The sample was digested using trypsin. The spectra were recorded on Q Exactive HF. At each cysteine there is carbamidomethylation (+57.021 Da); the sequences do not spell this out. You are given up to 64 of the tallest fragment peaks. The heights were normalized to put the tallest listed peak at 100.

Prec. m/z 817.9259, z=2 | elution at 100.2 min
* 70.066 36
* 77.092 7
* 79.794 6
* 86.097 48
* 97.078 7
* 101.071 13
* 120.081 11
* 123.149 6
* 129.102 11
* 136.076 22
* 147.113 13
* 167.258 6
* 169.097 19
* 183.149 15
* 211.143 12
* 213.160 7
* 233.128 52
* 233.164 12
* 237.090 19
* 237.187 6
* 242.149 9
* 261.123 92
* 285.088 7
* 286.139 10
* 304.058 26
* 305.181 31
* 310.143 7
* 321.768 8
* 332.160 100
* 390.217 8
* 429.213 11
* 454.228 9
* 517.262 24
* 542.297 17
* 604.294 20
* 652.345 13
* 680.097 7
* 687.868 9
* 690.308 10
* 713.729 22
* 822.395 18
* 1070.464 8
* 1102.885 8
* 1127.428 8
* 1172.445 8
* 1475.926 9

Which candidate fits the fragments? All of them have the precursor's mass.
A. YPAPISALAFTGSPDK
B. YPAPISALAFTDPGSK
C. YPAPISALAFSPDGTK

YPAPISALAFSPDGTK, labeled C.

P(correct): 99%
What each peak is:
332.160,b3
261.123,b2
233.128,a2
86.097,immonium L/I
70.066,immonium P
305.181,y3
517.262,y5
136.076,immonium Y
604.294,y6
169.097,internal PA
822.395,y8
542.297,b5
183.149,internal PI-CO
147.113,y1
652.345,y13++
211.143,internal PI
120.081,immonium F
129.102,y1-H2O
429.213,b4
687.868,y14++